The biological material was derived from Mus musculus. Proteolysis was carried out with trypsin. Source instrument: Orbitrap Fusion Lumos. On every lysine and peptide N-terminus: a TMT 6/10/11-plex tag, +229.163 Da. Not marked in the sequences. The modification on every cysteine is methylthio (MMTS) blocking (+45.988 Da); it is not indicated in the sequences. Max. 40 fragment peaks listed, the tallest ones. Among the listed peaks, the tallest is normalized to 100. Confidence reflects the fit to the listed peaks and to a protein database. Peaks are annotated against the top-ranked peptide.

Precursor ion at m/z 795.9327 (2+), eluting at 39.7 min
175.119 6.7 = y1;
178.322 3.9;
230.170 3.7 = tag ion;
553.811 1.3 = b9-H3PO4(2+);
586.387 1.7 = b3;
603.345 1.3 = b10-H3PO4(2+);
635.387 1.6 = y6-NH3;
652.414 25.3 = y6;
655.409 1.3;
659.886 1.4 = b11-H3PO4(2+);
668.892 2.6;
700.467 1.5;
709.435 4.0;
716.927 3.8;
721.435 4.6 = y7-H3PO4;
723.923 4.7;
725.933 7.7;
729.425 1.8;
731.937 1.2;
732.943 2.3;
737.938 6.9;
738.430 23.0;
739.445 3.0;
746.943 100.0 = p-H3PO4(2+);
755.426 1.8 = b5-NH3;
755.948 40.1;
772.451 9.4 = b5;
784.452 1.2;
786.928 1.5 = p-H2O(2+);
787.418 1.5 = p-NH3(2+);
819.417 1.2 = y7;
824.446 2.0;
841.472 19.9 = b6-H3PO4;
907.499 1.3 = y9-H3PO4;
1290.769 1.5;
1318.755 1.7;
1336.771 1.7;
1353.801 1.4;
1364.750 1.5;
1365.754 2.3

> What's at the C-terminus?
That is arginine (R).

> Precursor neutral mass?
The m/z less the proton mass (1.00728), all multiplied by 2, is 1589.851 Da.

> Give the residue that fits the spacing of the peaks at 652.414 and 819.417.
Gap of 167.003 observed, consistent with residue mass 166.998 for serine (S) with phosphorylation.

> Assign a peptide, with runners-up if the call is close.
SLRADS(+79.97)PPAVIR
Posterior probability: 99%
Alternative assignments: none found

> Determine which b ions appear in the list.
b3 and b5.

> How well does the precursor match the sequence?
The deviation from the calculated m/z of 795.9319 is +0.9 ppm.